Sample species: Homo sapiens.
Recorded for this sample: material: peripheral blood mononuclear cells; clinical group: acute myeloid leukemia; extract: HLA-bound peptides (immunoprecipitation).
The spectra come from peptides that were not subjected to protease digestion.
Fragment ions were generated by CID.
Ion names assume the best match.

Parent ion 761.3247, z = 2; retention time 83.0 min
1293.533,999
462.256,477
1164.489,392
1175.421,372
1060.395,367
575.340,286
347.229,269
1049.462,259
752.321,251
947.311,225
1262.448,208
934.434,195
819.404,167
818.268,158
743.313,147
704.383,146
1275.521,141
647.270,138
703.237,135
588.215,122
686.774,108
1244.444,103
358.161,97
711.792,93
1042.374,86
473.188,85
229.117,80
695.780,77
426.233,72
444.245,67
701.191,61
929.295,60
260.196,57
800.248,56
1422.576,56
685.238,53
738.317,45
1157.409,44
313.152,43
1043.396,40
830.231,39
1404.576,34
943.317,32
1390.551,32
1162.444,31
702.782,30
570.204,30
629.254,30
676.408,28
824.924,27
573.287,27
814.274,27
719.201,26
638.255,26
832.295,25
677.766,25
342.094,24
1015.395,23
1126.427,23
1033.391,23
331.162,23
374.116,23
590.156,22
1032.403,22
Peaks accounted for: 260.20: y2 +KL | 347.23: y3 +S | 462.26: y4 +D | 575.34: y5 +L | 704.38: y6 +E | 819.40: y7 +D | 934.43: y8 +D | 1049.46: y9 +D | 1164.49: y10 +D | 1293.53: y11 +E | 647.27: y11²⁺ | 1422.58: y12 +E | 711.79: y12²⁺ | 229.12: b2 +VE | 358.16: b3 +E | 473.19: b4 +D | 588.22: b5 +D | 703.24: b6 +D | 818.27: b7 +D | 947.31: b8 +E | 1060.40: b9 +L | 1175.42: b10 +D | 1262.45: b11 +S | 1390.55: b12 +K | 695.78: b12²⁺ | 444.25: y4-H2O | 1275.52: y11-H2O | 1404.58: y12-H2O | 702.78: y12-H2O²⁺ | 570.20: b5-H2O | 929.30: b8-H2O | 1157.41: b10-H2O | 1244.44: b11-H2O | 686.77: b12-H2O²⁺ | 1032.40: a9 | 752.32: p-H2O²⁺ | 313.15: int. DSK-H2O | 331.16: int. DSK | 374.12: int. EED
Peptide: VEEDDDDELDSKL - high, 99%
Monoisotopic mass: 1520.6366 Da
Precursor mass error: -1.1 ppm
Share of listed intensity explained: 86%
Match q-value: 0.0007
From protein: Rho GDP-dissociation inhibitor 2 (ARHGDIB, P52566)
Protein's organism: Homo sapiens
Observed mass: 1520.635 Da
Residues the ladder does not order: none